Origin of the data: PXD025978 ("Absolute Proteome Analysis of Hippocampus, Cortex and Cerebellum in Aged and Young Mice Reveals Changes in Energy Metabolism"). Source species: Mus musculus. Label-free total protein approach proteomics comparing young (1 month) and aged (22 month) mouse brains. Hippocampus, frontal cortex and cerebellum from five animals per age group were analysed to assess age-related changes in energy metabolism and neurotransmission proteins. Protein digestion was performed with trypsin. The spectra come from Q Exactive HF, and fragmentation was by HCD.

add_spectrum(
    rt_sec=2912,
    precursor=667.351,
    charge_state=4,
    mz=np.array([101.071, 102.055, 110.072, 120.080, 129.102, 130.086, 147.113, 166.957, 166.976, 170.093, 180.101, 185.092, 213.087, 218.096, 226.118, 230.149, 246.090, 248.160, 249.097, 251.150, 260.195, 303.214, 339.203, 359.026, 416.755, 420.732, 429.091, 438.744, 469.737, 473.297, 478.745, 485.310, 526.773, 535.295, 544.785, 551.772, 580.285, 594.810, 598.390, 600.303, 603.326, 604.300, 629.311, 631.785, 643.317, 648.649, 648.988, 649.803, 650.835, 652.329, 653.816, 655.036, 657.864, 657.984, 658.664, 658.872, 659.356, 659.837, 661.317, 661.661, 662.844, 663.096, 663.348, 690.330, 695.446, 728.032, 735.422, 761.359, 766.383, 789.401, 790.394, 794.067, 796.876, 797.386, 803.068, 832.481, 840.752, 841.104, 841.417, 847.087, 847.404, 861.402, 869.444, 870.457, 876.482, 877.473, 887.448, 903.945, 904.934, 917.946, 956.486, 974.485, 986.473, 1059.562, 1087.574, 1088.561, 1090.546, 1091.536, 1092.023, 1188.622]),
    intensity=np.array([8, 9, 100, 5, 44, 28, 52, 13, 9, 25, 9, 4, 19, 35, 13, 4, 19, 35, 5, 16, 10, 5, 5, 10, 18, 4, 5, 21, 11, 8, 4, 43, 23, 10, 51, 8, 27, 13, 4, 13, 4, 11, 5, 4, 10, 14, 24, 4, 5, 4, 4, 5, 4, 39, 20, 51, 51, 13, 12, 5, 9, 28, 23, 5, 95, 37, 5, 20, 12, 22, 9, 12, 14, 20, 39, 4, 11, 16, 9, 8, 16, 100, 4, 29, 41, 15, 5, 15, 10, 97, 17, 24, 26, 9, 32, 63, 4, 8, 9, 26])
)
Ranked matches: {"RSQGSSQFRSQGSQAELHPLPQLK": "90%"}
Modifications: none
Chemical formula: C113H184N38O37
Protein: Serine/threonine-protein phosphatase 2A 56 kDa regulatory subunit alpha isoform (Ppp2r5a, Q6PD03)
Location: 37-60
Protein's organism: Mus musculus
Peak annotations: 147.113 is y1, 260.195 is y2, 485.310 is y4, 598.390 is y5, 695.446 is y6, 416.755 is y7^2+, 473.297 is y8^2+, 653.816 is b12^2+, 761.359 is b14^2+, 796.876 is b15^2+, 861.402 is b16^2+, 917.946 is b17^2+, 986.473 is b18^2+, 657.984 is b18^3+, 690.330 is b19^3+, 1091.536 is b20^2+, 728.032 is b20^3+, 803.068 is b22^3+, 840.752 is b23^3+, 129.102 is y1-H2O, 130.086 is y1-NH3, 662.844 is parent-H2O^4+, 663.096 is parent-NH3^4+, 226.118 is internal PQ, 251.150 is internal LH, 339.203 is internal LPQ, 101.071 is Imm-Q, 102.055 is Imm-E, 110.072 is Imm-H, 120.080 is Imm-F, 663.348 is parent-NH3^4+ isotope
Further peaks fit a co-eluting peptide: NTRIDSISSLTK (2+), giving 248.160 is y2, 735.422 is y7, 974.485 is b9, 1087.574 is b10, 1188.622 is b11